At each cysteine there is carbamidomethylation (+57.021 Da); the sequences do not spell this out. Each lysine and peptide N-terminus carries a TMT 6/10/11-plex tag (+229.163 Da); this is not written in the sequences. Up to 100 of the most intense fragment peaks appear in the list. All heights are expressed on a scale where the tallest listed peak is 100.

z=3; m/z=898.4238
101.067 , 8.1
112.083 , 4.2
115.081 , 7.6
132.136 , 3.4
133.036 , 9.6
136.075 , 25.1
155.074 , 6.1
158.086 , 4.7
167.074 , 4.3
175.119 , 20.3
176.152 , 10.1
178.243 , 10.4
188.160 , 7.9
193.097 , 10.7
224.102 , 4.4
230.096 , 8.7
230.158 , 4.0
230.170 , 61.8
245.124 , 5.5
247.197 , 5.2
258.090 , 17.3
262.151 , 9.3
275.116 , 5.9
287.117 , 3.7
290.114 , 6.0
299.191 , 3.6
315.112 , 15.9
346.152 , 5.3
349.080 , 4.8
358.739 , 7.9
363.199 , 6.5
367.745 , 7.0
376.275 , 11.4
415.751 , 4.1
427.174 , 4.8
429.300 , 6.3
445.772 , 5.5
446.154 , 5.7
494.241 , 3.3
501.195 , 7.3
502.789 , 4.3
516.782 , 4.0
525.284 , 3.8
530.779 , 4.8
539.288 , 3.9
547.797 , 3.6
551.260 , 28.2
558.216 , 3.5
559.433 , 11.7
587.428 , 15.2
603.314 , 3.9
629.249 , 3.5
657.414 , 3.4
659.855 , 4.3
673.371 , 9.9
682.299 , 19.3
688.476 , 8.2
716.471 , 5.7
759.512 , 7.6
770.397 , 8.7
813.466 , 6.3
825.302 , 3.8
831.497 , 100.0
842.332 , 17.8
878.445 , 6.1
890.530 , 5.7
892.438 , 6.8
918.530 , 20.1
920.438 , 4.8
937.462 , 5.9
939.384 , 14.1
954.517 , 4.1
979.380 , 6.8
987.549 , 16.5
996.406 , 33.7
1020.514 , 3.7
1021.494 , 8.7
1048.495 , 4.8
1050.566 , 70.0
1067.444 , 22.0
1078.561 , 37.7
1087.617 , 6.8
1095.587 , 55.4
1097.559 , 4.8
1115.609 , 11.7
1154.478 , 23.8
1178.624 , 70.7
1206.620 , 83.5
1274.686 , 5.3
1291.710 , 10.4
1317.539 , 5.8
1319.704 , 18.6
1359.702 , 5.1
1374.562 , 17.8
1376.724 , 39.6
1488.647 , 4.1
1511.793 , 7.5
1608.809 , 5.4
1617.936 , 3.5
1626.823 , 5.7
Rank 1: KEDSCQLGYSAGPCMGMTSR
P(correct): 99%
Chemical formula: C104[13C]8H183N29[15N]2O37S4
Matched intensity: 69%
Backbone bonds with an ion: 19 of 19
Protein match: Protein AMBP (AMBP, P02760)
Protein positions: 227-246
Peaks accounted for:
  175.119 y1+
  262.151 y2+
  363.199 y3+
  494.241 y4+
  551.260 y5+
  682.299 y6+
  842.332 y7+
  939.384 y8+
  996.406 y9+
  1067.444 y10+
  1154.478 y11+
  1317.539 y12+
  1374.562 y13+
  587.428 b1+
  716.471 b2+
  358.739 b2++
  831.497 b3+
  918.530 b4+
  1078.561 b5+
  1206.620 b6+
  1319.704 b7+
  1376.724 b8+
  770.397 b9++
  1626.823 b10+
  245.124 y2-NH3+
  825.302 y7-NH3+
  979.380 y9-NH3+
  530.779 b5-H2O++
  1359.702 b8-NH3+
  1608.809 b10-H2O+
  559.433 a1+
  688.476 a2+
  890.530 a4+
  1050.566 a5+
  1178.624 a6+
  1291.710 a7+
  230.096 int. PC-CO
  258.090 int. PC
  315.112 int. GPC
  446.154 int. GPCM
  136.075 Imm-Y
  230.170 intact tag

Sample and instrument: The sample originates from Homo sapiens. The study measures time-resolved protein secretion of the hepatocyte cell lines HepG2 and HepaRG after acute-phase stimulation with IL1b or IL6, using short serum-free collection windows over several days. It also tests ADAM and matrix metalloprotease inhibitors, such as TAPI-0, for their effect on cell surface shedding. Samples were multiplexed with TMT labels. Sample conditions: material: secretome (cell culture supernatant). The sample was digested using trypsin. Acquisition was done on Q Exactive.